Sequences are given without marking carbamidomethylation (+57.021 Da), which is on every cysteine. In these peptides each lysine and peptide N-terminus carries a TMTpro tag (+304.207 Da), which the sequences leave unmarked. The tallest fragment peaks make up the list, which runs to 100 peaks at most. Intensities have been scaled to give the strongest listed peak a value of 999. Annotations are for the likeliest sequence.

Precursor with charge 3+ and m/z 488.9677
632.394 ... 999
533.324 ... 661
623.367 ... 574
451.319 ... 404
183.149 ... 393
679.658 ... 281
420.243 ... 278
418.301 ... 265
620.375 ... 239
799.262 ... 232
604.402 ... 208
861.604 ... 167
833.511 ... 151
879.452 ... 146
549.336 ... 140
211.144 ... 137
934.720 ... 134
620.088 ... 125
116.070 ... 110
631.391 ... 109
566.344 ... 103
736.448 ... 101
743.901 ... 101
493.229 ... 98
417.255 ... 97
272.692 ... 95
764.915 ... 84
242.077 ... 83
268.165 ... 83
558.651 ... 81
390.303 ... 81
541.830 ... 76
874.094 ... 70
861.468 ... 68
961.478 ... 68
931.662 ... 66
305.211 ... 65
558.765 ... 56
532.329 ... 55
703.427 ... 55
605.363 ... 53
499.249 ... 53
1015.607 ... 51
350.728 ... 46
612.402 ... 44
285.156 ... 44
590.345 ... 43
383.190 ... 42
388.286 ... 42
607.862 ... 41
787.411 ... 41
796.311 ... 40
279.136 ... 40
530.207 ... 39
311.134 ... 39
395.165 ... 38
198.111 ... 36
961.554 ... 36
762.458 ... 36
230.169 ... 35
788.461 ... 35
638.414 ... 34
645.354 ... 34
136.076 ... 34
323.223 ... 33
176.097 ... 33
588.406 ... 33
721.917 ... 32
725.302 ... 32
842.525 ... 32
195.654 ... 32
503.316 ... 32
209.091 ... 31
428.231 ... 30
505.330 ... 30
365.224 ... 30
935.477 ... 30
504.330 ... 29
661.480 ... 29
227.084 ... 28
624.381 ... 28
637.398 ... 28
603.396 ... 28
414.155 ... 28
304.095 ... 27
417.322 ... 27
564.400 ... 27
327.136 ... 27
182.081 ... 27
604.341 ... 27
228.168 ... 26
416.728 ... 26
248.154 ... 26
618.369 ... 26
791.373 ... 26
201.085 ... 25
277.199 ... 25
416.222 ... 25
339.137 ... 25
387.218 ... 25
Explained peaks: 451.319 y1, 566.344 y2, 623.367 y3, 736.448 y4, 833.511 y5, 417.255 y5(2+), 420.243 b1, 533.324 b2, 632.394 b3, 842.525 b5, 605.363 y3-H2O, 505.330 a2, 604.402 a3, 268.165 PLG internal, 383.190 PLGD internal, 305.211 cleaved tag
Proposed peptides:
1) DLVPLGDK - high
PTMs: only the fixed ones; Elemental formula: C54[13C]14H115N11[15N]4O19; Theoretical neutral mass: 1463.8845 Da; Precursor error: -2.2 ppm; Matched intensity: 42%; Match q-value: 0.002; From protein: Spectrin alpha chain, erythrocytic 1 (SPTA1, P02549); Protein's organism: Homo sapiens; Precursor neutral mass: 1463.881 Da; Order not shown by the fragments: none

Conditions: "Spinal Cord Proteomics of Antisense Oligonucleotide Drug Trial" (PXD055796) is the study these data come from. This sample is of Homo sapiens origin. Recorded for this sample: run type: fraction series; material: spinal cord tissue; extract: high-pH reversed-phase peptide fraction; fraction: 86. Proteolytic enzyme: trypsin. Precursors were fragmented using HCD; instrument: Orbitrap Astral.